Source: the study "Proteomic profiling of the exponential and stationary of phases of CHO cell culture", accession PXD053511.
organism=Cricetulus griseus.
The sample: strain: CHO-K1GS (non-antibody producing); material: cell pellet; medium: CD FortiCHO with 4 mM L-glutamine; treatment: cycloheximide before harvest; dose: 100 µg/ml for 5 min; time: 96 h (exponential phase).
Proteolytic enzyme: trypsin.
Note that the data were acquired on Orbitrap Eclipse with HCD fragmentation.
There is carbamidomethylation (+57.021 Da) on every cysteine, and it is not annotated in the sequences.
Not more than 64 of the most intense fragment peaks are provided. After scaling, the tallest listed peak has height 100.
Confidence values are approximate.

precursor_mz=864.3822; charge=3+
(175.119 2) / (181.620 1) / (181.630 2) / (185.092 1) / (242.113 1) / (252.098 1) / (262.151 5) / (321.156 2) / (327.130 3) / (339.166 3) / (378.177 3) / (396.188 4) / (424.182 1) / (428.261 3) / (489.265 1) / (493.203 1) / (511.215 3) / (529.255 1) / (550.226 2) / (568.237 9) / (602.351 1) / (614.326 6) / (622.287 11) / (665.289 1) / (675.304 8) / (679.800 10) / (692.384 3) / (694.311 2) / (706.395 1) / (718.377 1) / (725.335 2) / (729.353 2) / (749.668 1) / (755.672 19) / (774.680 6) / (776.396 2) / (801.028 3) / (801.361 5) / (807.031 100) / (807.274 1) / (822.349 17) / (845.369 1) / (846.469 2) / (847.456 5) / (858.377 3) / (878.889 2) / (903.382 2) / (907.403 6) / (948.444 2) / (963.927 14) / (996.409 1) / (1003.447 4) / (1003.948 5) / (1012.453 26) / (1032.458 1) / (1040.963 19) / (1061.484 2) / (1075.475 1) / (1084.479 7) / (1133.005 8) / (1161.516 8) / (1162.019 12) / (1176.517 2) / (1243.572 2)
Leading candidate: GDPGPSGPP[Oxidation]GLP[Oxidation]GDDGERGDDGEVGPR (confidence 0.90)
Mods: oxidation on P9 and oxidation on P12
Molecular formula: C104H159N33O45
Theoretical neutral mass: 2590.1168 Da
Error: +3.1 ppm
Share of listed intensity explained: 80%
Bonds covered: 19 of 26
Source protein: Collagen alpha-1(V) chain isoform X2 (LOC107977033, A0A8C2LPA4)
Protein positions: 648-674
Marked peaks: 175.12 = y1, 185.09 = int. PS, 242.11 = a3, 252.10 = b3-18, 327.13 = b4, 339.17 = int. PGPS, 396.19 = a5, 424.18 = b5, 428.26 = y4, 493.20 = b6-18, 511.22 = b6, 529.26 = y10^2+, 550.23 = b7-18, 568.24 = b7, 614.33 = y6, 622.29 = y12^2+, 665.29 = b8, 679.80 = y13^2+, 729.35 = y7, 774.68 = y24^3+, 807.03 = y25^3+, 822.35 = y16^2+, 845.37 = y26^3+, 858.38 = parent-18^3+, 878.89 = y17^2+, 907.40 = y18^2+, 948.44 = b11, 963.93 = y19^2+, 1003.45 = y20-18^2+, 1003.95 = y20-17^2+, 1012.45 = y20^2+, 1032.46 = y21-17^2+, 1040.96 = y21^2+, 1061.48 = b12, 1075.48 = y22-18^2+, 1084.48 = y22^2+, 1133.01 = y23^2+, 1161.52 = y24^2+, 1162.02 = y24^2+ isotope, 1243.57 = y12